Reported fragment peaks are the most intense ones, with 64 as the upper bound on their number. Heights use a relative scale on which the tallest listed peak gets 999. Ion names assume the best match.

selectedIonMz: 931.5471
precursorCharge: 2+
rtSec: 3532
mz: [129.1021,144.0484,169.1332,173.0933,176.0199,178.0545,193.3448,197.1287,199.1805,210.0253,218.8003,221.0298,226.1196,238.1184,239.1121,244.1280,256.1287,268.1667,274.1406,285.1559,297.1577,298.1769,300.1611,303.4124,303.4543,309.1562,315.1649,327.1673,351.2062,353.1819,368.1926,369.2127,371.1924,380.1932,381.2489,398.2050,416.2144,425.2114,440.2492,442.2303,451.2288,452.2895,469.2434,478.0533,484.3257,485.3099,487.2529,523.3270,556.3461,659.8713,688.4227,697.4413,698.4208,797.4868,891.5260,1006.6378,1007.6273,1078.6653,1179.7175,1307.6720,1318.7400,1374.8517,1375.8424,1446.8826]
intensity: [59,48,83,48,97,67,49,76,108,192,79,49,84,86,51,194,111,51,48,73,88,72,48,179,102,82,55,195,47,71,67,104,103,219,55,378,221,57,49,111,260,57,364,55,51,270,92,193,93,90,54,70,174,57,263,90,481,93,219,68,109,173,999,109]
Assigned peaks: 485.31: y5 | 556.35: y6 +A | 698.42: y8 +AA | 797.49: y9 +V | 1007.63: y11 +PL | 1078.67: y12 +A | 1179.72: y13 +T | 1375.84: y15 +PV | 688.42: y15^2 | 1446.88: y16 +A | 173.09: b2 +AT | 274.14: b3 +T | 416.21: b5 +AA | 487.25: b6 +A | 129.10: y1-H2O | 256.13: b3-H2O | 327.17: b4-H2O | 398.21: b5-H2O | 469.24: b6-H2O | 169.13: internal PV-CO | 197.13: internal PV | 226.12: internal TAA-H2O | 244.13: internal TAA | 268.17: internal APV | 298.18: internal PVT | 315.16: internal TAAA | 369.21: internal APVT | 381.25: internal APLV | 452.29: internal PLVAA | 523.33: internal PLVAAA
Ranking:
* ATTAAAPVTAPLVAAAPVAAK, 0.90
Calculated mass: 1861.0673 Da | Share of listed intensity explained: 60% | Bond coverage: 11 of 20 | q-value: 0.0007 | Observed mass: 1861.080 Da

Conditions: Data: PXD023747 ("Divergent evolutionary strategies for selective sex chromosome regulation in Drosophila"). The origin of the sample is Drosophila virilis. Proteolysis: trypsin. The mass spectrometer used was Q Exactive HF, with HCD as the fragmentation method.